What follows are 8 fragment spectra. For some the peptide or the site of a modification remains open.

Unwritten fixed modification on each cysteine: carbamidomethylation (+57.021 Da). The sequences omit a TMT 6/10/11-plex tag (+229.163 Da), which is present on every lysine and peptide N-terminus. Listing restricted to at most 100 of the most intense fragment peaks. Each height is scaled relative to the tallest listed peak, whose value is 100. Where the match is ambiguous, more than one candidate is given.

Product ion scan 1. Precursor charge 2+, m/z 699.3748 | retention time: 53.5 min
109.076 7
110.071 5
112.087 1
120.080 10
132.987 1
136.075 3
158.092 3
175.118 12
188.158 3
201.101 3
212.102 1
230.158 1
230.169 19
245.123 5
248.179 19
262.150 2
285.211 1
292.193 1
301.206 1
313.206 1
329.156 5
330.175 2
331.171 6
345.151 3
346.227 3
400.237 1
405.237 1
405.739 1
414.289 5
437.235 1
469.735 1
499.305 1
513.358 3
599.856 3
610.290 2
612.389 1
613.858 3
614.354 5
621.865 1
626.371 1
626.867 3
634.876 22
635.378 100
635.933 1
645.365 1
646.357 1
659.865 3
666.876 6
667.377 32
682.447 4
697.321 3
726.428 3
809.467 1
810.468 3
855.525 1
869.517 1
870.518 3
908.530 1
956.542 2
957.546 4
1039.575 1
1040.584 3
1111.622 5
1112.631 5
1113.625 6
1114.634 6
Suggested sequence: no reliable match

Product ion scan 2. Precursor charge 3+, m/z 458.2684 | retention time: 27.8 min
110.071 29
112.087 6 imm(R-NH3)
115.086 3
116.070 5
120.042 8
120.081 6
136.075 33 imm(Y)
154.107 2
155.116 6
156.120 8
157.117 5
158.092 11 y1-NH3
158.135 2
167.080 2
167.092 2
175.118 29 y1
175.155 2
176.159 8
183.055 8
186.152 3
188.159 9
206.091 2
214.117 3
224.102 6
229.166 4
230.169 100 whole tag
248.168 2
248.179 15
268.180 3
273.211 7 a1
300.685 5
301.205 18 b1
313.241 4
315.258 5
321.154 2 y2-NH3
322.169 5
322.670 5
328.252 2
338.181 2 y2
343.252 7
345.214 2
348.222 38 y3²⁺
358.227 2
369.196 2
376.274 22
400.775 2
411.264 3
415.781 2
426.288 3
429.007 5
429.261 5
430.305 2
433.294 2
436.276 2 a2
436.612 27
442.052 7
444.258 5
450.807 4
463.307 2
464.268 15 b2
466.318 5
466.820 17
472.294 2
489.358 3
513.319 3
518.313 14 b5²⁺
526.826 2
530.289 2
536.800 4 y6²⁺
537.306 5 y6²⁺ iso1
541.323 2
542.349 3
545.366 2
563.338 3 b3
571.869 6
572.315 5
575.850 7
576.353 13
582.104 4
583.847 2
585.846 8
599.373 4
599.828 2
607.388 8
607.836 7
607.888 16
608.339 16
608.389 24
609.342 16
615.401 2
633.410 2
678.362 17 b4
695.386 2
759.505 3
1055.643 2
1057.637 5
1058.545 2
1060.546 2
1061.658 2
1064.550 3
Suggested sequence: AYVDKYR [probable]

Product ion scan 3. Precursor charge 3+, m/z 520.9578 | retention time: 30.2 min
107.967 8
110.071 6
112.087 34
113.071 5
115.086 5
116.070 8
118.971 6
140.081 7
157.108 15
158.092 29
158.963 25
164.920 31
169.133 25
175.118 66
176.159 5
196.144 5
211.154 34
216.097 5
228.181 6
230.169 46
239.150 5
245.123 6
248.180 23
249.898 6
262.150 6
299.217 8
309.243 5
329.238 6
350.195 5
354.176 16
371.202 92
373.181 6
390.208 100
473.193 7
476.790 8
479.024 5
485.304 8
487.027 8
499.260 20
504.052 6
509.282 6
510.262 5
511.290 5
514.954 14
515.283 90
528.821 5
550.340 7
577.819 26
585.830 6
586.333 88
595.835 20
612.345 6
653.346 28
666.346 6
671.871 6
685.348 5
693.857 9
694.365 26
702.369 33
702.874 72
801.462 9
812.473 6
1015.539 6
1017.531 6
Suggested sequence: unassigned

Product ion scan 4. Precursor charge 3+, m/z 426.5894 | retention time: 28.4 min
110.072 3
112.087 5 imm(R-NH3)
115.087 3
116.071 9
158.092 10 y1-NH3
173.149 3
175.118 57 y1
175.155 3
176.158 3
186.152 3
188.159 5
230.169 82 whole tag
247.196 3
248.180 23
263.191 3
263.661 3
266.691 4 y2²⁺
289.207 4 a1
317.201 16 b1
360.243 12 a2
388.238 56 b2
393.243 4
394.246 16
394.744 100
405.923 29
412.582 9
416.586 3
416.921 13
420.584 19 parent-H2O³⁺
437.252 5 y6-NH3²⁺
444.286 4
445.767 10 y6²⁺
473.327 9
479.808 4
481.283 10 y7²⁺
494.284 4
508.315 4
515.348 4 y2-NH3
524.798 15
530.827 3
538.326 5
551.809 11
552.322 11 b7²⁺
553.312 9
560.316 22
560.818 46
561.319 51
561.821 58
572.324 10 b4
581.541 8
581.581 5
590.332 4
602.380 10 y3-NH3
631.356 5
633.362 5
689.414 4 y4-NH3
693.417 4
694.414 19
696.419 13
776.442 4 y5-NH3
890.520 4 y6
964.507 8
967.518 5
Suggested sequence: SAPSSSKR [favoured]

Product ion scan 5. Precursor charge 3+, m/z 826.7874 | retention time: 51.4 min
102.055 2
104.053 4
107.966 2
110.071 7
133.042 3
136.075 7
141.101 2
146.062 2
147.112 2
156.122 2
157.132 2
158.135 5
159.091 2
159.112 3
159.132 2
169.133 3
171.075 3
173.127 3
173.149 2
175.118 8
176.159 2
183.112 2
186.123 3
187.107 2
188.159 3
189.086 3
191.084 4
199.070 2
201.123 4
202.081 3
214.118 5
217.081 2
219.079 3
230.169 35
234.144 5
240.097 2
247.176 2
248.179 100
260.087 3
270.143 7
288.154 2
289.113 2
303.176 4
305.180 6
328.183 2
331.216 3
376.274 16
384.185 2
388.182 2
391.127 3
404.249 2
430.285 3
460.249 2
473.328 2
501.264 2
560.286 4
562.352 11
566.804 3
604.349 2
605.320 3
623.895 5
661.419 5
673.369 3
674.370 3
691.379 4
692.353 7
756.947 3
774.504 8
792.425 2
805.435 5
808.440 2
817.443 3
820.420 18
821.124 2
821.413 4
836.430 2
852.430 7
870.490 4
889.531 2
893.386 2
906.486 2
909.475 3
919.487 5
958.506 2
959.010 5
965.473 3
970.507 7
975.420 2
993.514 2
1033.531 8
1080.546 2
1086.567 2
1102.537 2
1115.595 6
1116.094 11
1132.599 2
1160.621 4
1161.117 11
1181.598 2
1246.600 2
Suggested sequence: unknown

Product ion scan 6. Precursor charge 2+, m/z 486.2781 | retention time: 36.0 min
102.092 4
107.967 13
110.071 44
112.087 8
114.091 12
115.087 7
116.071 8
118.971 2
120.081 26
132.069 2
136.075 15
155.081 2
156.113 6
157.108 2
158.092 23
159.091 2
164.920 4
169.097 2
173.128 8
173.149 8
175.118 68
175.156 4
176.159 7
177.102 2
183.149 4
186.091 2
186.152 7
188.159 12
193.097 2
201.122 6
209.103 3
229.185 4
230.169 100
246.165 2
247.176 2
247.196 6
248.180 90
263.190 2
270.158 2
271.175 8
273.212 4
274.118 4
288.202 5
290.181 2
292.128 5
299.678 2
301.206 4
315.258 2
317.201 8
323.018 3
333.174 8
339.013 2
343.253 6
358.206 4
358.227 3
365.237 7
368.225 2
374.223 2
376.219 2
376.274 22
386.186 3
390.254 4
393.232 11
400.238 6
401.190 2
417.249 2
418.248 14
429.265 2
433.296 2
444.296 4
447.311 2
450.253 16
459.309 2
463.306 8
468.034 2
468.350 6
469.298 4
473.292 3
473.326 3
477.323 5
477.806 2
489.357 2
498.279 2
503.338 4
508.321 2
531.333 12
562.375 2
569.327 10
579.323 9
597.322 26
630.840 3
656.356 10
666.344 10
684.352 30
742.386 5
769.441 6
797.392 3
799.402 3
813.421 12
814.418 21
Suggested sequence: unassigned

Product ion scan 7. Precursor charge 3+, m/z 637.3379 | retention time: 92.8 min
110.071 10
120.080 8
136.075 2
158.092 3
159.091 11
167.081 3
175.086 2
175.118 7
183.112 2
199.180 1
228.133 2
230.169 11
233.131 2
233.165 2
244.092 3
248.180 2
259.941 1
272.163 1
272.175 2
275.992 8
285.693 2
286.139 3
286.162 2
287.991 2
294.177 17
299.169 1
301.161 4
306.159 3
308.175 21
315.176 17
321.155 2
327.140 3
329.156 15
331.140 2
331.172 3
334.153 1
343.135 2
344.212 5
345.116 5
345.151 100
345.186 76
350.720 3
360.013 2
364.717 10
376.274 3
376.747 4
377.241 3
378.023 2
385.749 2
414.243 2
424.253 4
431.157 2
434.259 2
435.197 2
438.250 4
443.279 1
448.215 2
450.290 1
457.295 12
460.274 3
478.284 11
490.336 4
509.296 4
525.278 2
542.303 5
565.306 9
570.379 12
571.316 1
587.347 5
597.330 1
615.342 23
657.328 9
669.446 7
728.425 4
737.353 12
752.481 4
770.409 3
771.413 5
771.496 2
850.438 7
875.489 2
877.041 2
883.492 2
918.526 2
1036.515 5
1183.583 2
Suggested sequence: no peptide assigned

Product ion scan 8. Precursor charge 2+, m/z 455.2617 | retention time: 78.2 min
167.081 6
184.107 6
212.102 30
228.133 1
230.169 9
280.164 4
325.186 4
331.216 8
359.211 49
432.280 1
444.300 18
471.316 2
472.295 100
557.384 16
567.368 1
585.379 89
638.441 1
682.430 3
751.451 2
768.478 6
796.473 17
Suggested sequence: no peptide assigned

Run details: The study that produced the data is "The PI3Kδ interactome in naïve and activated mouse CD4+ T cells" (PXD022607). Material from Mus musculus was analysed. Sample details: material: CD4+ T cell blasts; extract: streptavidin affinity purification; mixed: p110δ-AviTag vs control pull-down, unstimulated vs TCR-stimulated. The protease used was trypsin. The peptide ions were fragmented by HCD; the mass spectrometer was Q Exactive Plus.